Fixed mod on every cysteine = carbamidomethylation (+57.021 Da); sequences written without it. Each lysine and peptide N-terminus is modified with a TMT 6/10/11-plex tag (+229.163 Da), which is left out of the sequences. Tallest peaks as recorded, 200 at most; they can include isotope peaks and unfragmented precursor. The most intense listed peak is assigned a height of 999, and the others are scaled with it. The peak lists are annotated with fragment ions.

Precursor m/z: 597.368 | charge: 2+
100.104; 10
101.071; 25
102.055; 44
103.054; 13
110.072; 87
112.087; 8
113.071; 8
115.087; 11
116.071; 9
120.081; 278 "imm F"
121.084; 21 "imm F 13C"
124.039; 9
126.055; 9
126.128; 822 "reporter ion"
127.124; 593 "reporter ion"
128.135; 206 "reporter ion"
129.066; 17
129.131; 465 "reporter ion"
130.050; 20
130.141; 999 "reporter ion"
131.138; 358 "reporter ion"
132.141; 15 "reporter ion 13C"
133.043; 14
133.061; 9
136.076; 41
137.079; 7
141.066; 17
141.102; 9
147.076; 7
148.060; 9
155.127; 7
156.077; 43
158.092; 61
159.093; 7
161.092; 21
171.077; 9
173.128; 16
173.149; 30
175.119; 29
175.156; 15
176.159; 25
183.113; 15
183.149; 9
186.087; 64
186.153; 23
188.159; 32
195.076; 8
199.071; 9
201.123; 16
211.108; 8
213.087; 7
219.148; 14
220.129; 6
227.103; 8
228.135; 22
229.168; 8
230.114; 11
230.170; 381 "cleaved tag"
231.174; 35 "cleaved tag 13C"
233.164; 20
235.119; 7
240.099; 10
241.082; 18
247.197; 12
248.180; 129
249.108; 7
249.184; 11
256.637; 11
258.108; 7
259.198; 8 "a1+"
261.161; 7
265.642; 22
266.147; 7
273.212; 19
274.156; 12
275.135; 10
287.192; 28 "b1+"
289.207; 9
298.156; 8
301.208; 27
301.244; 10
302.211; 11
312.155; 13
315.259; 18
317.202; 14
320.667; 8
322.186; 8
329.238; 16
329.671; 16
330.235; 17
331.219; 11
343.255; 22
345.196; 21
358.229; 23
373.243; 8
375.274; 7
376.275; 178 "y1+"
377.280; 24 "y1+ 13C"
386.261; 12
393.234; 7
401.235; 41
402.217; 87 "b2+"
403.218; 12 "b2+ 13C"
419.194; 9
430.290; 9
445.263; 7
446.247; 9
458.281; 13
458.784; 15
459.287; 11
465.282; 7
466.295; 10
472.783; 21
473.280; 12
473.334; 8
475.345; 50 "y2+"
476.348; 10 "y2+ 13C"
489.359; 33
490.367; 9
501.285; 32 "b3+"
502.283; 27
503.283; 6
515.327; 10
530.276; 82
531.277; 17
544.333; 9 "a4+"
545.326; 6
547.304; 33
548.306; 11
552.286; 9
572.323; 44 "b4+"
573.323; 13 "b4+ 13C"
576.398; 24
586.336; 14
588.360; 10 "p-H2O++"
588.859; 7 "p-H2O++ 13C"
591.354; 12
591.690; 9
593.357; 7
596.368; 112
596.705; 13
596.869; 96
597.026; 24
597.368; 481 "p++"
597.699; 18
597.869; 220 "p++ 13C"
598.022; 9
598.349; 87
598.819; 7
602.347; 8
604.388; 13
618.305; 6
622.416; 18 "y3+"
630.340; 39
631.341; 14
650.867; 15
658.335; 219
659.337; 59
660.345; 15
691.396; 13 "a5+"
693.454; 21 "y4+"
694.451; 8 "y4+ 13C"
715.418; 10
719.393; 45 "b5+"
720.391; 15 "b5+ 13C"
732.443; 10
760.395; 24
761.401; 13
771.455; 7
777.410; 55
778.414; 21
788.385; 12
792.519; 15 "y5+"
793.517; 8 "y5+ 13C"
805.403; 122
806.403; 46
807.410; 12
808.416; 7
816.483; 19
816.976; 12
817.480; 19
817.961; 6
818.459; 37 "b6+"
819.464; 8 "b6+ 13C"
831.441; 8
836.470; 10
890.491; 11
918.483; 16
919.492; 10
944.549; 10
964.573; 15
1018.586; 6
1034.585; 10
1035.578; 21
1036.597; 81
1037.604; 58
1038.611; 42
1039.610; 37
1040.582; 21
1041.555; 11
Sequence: GDVAFVK
Certainty: 0.99
Not ruled out: none
Formula: C50[13C]8H94N10[15N]2O14; Intensity explained: 61%; Backbone bonds with an ion: 6 of 6; Precursor neutral mass: 1192.721 Da; Cleavage: one end was not made by the enzyme

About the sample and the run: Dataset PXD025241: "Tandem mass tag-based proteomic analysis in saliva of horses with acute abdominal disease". The biological source of the sample is Equus caballus. Sample details: material: saliva; mixed conditions: acute abdominal disease and healthy horses with pooled internal standard. Protease used: trypsin. The spectra were recorded on Q Exactive Plus.